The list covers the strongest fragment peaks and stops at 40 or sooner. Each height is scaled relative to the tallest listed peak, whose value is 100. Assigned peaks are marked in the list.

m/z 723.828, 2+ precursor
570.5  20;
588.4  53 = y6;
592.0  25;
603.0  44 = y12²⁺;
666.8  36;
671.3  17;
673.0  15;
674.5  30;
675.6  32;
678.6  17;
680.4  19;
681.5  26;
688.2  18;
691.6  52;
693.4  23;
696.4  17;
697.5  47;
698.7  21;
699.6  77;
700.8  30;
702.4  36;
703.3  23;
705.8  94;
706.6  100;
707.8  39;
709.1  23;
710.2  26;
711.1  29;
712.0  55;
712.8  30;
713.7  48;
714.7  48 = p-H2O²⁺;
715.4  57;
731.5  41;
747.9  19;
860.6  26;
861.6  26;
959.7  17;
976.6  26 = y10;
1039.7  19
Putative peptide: ELNNDGSEGGELGR
Probability: 90%
Formula: C56H91N19O26
Calculated mass: 1445.6383 Da
Cleavages seen: 3 of 13
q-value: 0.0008
From protein: Presenilin (SELMODRAFT_55385, D8RGP0)
Protein positions: 284-297
Precursor neutral mass: 1445.641 Da
Order taken from the database: E1-L2, D5-E8, G9-R14

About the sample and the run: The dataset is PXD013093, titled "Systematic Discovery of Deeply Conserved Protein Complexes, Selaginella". This sample is of Selaginella moellendorffii origin. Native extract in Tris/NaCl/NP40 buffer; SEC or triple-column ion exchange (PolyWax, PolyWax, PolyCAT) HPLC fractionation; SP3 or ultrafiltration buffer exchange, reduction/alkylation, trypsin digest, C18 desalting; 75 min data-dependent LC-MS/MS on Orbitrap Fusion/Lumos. Sample conditions: run type: fraction series; material: green tissue; extract: native protein extract, size exclusion chromatography; fraction: SEC fraction 04. Enzyme: trypsin. Instrument | Orbitrap Fusion Lumos. Expect fragment mass errors of up to 0.5 m/z.